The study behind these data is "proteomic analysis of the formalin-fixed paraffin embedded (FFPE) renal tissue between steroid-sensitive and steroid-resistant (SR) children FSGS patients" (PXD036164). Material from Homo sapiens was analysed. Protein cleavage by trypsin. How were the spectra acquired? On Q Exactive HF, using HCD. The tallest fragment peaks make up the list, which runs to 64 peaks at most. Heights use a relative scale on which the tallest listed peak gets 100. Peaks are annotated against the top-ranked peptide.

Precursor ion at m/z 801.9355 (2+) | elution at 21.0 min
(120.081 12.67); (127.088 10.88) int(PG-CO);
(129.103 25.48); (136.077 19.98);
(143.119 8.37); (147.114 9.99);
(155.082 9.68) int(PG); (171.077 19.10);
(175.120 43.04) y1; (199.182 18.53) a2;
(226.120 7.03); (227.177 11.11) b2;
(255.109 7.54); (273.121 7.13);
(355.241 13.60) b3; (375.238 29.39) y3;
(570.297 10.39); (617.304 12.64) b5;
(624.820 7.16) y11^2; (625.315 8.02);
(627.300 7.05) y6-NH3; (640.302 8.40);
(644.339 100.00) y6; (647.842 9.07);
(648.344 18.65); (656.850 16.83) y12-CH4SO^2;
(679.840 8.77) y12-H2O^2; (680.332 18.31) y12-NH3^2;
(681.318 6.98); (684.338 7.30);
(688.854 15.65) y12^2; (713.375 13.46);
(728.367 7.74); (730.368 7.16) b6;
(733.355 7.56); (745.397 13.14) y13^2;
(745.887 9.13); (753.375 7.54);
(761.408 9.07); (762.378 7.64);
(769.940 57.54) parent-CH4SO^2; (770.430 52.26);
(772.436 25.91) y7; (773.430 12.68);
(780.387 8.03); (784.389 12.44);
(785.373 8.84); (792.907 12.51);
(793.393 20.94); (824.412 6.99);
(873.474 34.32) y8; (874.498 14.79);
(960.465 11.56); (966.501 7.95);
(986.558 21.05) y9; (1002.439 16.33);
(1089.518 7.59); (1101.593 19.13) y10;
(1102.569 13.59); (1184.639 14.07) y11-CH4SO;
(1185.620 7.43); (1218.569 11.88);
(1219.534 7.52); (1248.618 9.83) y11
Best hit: LLQM[Oxidation]DLTKPGDISR (confidence 99%)
Explained intensity: 52%
Bonds covered: 10 of 13
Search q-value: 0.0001
Measured neutral mass: 1601.856 Da
Residues the ladder does not order: P9-D11, I12-S13